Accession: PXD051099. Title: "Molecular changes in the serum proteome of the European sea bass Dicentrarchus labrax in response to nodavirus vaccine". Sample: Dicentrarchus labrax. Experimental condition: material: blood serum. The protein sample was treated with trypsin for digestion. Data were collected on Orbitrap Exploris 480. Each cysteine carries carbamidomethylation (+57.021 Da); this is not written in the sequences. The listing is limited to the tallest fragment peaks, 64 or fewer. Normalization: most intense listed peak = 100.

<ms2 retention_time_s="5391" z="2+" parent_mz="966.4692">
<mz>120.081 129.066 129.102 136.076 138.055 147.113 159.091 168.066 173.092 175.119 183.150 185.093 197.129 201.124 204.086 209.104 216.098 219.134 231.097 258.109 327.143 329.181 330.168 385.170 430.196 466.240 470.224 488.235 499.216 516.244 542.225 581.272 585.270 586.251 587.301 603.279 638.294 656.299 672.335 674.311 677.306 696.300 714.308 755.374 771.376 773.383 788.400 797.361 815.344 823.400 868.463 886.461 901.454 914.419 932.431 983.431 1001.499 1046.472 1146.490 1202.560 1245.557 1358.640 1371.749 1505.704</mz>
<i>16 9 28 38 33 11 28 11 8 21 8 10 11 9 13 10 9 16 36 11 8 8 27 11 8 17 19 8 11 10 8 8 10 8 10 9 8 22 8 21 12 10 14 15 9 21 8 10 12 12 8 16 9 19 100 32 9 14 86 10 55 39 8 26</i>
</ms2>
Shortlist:
* TEVWSAVLNPSAEGGSQTV (prob. 99%)
Theoretical neutral mass: 1930.9272 Da
Precursor error: -1.8 ppm
Explained intensity: 39%
Protein's organism: Dicentrarchus labrax
Measured neutral mass: 1930.924 Da
Order not shown by the fragments: T1-E2, P10-A12, E13-Q17, T18-V19
Labelled peaks: 159.09 imm(W); 201.12 y2-H2O+; 219.13 y2+; 231.10 b2+; 258.11 internal AEG; 329.18 y3-H2O+; 330.17 b3+; 385.17 internal PSAE; 499.22 internal PSAEGG; 516.24 b4+; 585.27 b5-H2O+; 603.28 b5+; 656.30 b6-H2O+; 674.31 b6+; 677.31 y7+; 755.37 b7-H2O+; 773.38 b7+; 868.46 b8-H2O+; 886.46 b8+; 914.42 y10-H2O+; 932.43 y10+; 1046.47 y11+